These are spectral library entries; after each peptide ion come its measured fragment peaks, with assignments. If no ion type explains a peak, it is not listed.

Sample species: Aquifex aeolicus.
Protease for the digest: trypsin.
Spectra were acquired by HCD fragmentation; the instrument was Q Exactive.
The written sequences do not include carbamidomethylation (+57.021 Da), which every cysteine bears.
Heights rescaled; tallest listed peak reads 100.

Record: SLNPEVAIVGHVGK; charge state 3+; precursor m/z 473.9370
157.134 6 internal AI-CO
173.129 100 a2
184.108 2 internal NP-CO
185.128 3 internal AI
199.108 14 internal PE-CO
201.123 24 b2
204.134 7 y2
212.103 9 internal NP
227.103 29 internal PE
228.132 3 internal LN
229.118 2 internal EV
237.135 2 internal HV
294.156 9 internal VGH
298.679 2 y6²⁺
303.202 8 y3
315.166 4 b3
323.136 2 internal NPE-H2O
326.171 11 internal PEV
341.145 9 internal NPE
355.220 2 y7²⁺
369.218 4 y11³⁺
390.741 2 y8²⁺
393.223 5 internal VGHV
397.208 9 internal PEVA
407.239 2 internal IVGH
440.215 3 internal NPEV
440.266 6 y4
495.790 2 y10-H2O²⁺
497.283 23 y5
510.294 5 internal PEVAI
541.265 2 b5
553.321 20 y11²⁺
596.351 27 y6
610.344 3 y12²⁺
709.436 17 y7
780.473 33 y8
879.541 23 y9
990.582 3 y10-H2O
1008.581 9 y10
How sure: almost certain, 99%

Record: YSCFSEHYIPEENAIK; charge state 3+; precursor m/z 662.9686
223.108 33 a2
251.103 14 b2
260.197 5 y2
331.234 5 y3
393.123 9 b3-H2O
400.711 11 y7²⁺
445.278 6 y4
457.253 24 y8²⁺
470.190 6 internal PEEN
541.227 12 internal PEENA
574.324 6 y5
607.317 6 y10²⁺
654.312 8 internal PEENAI
703.361 21 y6
715.354 4 y12²⁺
715.860 4 y12²⁺ iso1
788.887 6 y13²⁺
789.388 6 y13²⁺ iso1
800.415 71 y7
868.901 10 y14²⁺
869.403 13 y14²⁺ iso1
883.343 5 a7
911.333 12 b7
912.427 19 y15²⁺
913.502 100 y8
1074.398 6 b8
1076.568 9 y9
1213.612 5 y10
How sure: almost certain, 99%

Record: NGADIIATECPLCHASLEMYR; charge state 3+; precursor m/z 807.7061
172.072 53 b2
175.119 38 y1
201.123 24 internal SL
226.082 21 b3-NH3
229.119 21 internal DI
243.108 44 b3
243.133 18 internal LE
244.092 14 internal GAD
341.109 24 b4-NH3
357.178 13 internal GADI
358.135 100 b4
443.225 16 a5
454.194 29 b5-NH3
469.223 14 y3
471.220 45 b5
688.825 26 y11²⁺
768.839 53 y12²⁺
798.383 43 y6
869.412 49 y7
883.890 33 y14²⁺
919.403 96 y15²⁺
966.953 13 y16-H2O²⁺
967.444 19 y16-NH3²⁺
975.944 65 y16²⁺
1006.474 55 y8
1032.496 14 y17²⁺
1090.013 26 y18²⁺
1166.510 26 y9
1279.583 17 y10
1376.640 66 y11
1536.682 21 y12
How sure: almost certain, 99%

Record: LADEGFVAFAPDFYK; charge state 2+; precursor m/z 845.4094
157.134 17 a2
185.128 17 b2
187.071 15 internal AD
213.087 7 internal PD
217.082 4 internal DE-CO
245.077 15 internal DE
300.155 29 b3
302.098 23 internal DEG
304.165 4 internal GFV
310.176 12 y2
316.116 5 internal ADE
318.180 6 internal FVA
334.140 12 internal EGF
360.155 16 internal PDF
373.133 6 internal ADEG
429.201 7 b4
449.165 10 internal DEGF
457.244 18 y3
523.217 8 internal PDFY
572.269 4 y4
605.292 9 a6
615.275 4 b6-H2O
633.288 10 b6
651.313 5 y5-H2O
669.324 100 y5
740.360 46 y6
887.429 47 y7
958.466 84 y8
1057.534 57 y9
1204.604 16 y10
1261.624 28 y11
1390.665 7 y12
1505.695 11 y13
How sure: almost certain, 99%